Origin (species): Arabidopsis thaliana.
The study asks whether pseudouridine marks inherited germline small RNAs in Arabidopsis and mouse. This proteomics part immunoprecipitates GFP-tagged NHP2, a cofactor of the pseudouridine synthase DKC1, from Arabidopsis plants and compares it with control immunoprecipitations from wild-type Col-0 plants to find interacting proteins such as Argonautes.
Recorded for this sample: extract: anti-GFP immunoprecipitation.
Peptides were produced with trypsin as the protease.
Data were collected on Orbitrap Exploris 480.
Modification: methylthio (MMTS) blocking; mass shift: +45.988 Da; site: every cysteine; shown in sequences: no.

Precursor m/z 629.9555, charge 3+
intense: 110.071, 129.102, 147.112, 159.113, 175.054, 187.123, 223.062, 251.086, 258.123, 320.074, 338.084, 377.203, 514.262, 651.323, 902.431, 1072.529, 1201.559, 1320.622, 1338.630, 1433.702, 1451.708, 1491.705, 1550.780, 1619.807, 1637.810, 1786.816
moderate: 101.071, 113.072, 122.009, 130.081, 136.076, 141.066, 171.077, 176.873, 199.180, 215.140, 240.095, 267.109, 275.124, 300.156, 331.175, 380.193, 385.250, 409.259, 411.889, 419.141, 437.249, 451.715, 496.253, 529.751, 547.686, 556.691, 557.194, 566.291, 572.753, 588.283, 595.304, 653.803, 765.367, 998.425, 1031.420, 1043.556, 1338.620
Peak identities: y1 = 147.112, y3 = 377.203, y4 = 514.262, y5 = 651.323, y6 = 765.367, y7 = 902.431, y7^2+ = 451.715, y9 = 1072.529, y10 = 1201.559, y11 = 1338.630, y12 = 1451.708, y13 = 1550.780, y14 = 1637.810, y15 = 1786.816, b3 = 338.084, y1-H2O = 129.102, y4-H2O = 496.253, y11-H2O = 1320.622, y12-H2O = 1433.702, y14-H2O = 1619.807, b3-H2O = 320.074, b4-H2O = 419.141, int HE = 267.109, int HH = 275.124, int EGL = 300.156, int LHE = 380.193, int SVLH = 437.249, Imm-H = 110.071
Leading candidate: TCSVLHEGLHNHHTEK
Assignment confidence: almost certain, 99%
Other possibilities: -
Theoretical neutral mass: 1886.8516 Da | Precursor mass error: -3.7 ppm | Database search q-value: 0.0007 | Neutral mass: 1886.845 Da | Cleavage: one end was not made by the enzyme | Order not shown by the fragments: G8-L9, T14-E15